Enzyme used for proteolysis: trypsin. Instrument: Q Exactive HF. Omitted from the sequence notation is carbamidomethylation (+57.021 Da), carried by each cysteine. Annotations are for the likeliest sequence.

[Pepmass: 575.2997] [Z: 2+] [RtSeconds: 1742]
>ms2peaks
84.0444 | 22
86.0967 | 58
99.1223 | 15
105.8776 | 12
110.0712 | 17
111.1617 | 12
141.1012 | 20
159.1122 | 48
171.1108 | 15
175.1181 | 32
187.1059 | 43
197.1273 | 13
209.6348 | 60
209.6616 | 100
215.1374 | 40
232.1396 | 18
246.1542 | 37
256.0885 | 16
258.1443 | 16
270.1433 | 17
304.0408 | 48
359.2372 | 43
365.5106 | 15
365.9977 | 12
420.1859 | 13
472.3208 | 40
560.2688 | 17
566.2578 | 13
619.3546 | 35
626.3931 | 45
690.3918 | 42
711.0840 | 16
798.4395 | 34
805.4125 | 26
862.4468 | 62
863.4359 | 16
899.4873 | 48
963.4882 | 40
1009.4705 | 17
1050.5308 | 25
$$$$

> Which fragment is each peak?
86.0967 [imm(L/I)], 159.1122 [a2], 175.1181 [y1], 187.1059 [b2], 246.1542 [y2], 270.1433 [b3-H2O], 359.2372 [y3], 472.3208 [y4], 619.3546 [y5], 626.3931 [y6-CH4SO], 690.3918 [y6], 798.4395 [y8-CH4SO], 805.4125 [y7], 862.4468 [y8], 899.4873 [y9-CH4SO], 963.4882 [y9], 1050.5308 [y10]

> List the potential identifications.
VSTGDAM(ox)ILAR
Match confidence: 99%